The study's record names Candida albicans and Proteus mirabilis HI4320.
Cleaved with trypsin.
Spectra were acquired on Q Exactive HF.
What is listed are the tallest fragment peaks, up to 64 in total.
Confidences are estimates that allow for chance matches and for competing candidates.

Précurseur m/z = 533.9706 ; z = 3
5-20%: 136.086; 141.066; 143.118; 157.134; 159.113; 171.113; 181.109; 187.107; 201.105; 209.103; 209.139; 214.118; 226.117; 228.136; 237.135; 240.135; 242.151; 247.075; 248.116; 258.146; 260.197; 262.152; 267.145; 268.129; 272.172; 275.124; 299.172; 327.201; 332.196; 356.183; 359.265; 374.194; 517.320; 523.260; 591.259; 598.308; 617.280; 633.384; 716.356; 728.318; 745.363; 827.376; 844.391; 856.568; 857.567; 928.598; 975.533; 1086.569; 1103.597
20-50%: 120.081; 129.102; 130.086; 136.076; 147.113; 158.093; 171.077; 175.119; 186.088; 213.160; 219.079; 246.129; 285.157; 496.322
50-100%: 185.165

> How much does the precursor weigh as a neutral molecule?
Multiplying (m/z − 1.00728) by 3 gives a neutral mass of 1598.890 Da.

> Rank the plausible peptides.
LVNAVQNEVHHVLK
Match confidence: secure, 99%
Not ruled out: none

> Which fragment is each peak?
- y_1, 147.113
- y_2, 260.197
- y_3, 359.265
- y_4, 496.322
- y_5, 633.384
- y_8, 975.533
- y_9, 1103.597
- b_2, 213.160
- b_3, 327.201
- y_1-H2O, 129.102
- y_1-NH3, 130.086
- b_10-H2O, 1086.569
- a_2, 185.165
- internal VNA, 285.157
- internal AVQ, 299.172
- internal VHH, 374.194

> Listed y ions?
y1, y2, y3, y4, y5, y8 and y9.